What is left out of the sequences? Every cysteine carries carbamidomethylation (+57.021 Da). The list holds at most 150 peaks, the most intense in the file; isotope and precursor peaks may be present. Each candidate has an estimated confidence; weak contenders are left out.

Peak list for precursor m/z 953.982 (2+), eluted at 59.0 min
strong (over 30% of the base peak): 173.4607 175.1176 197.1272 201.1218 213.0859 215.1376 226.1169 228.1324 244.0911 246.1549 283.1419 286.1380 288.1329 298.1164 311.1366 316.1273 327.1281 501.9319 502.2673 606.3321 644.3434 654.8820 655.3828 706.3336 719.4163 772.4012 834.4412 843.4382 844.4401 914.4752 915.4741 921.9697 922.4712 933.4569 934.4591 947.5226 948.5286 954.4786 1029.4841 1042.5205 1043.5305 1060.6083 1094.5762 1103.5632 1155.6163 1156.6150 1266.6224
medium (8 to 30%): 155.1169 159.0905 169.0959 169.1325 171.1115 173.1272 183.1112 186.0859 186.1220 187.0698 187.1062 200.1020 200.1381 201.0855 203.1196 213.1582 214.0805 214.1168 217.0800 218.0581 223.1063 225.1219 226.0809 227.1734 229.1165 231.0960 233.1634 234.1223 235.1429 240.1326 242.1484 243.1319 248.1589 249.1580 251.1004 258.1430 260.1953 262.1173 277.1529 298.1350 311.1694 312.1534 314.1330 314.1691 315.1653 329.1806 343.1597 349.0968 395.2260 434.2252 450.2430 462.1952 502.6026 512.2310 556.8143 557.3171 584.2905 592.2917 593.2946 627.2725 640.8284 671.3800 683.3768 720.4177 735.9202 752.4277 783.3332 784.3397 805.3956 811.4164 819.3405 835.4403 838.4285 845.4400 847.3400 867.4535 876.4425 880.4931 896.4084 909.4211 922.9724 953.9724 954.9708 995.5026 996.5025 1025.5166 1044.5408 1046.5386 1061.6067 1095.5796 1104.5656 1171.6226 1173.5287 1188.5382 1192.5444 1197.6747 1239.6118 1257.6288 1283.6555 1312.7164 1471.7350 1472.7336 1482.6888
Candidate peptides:
1. VADYM(+15.99)NHLIDIGVAGFR | 99%
Explained intensity: 20% | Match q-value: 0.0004 | Order not fixed by the main ion series: V1-A2, Y4-N6, G12-V13, A14-F16
Fragment annotation: 175.1176: y1, 719.4163: y7, 947.5226: y9, 834.4412: y8, 606.3321: y6, 1060.6083: y10, 948.5286: y9 M+1, 286.1380: b3, 922.4712: p-CH4SO++ M+1, 954.4786: p++ M+1, 921.9697: p-CH4SO++, 953.9724: p++, 450.2430: y4, 835.4403: y8 M+1, 1061.6067: y10 M+1, 258.1430: a3, 1188.5382: b10, 720.4177: y7 M+1, 783.3332: b7-CH4SO, 171.1115: b2, 847.3400: b7, 819.3405: a7, 922.9724: p-CH4SO++ M+2, 784.3397: b7-CH4SO M+1, 1197.6747: y11

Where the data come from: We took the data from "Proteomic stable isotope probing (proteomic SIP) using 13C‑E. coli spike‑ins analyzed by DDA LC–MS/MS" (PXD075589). The proteins had been digested by trypsin. The fragmentation method was HCD, and the measurements were made on Orbitrap Fusion.